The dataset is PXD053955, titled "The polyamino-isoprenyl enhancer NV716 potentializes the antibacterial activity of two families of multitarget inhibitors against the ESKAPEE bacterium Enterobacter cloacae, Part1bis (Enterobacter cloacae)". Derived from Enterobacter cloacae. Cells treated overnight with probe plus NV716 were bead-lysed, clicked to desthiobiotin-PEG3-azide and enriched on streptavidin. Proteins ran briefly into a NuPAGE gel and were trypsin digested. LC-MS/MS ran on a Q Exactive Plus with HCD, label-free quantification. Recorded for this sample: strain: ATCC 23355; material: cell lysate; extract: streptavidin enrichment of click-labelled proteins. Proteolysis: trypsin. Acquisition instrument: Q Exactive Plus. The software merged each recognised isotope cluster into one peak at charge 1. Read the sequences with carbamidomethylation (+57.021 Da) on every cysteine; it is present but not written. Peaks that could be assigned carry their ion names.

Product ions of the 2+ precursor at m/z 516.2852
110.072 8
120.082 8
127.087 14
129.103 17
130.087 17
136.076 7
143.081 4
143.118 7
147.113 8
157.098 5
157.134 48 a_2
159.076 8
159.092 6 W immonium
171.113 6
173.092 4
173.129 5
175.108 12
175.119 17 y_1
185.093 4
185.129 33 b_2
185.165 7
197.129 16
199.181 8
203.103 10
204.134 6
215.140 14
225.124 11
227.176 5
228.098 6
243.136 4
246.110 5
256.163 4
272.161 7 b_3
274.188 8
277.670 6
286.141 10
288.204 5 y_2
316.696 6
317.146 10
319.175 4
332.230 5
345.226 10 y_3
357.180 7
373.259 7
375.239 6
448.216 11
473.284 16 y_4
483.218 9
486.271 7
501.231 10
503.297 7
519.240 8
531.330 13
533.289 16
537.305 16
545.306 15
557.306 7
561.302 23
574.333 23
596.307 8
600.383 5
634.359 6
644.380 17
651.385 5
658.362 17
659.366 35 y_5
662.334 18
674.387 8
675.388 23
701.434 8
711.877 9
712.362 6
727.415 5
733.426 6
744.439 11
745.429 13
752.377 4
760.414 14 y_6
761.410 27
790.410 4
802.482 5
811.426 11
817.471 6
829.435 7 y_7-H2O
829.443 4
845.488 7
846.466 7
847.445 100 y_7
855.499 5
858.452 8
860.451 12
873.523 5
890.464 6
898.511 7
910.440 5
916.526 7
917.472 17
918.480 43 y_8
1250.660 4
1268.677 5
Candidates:
  LASTWQGIR - very strong
Modifications: none; Elemental formula: C46H74N14O13; Share of listed intensity explained: 30%; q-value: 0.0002; Neutral mass: 1030.556 Da; Residues whose order the peaks leave open: none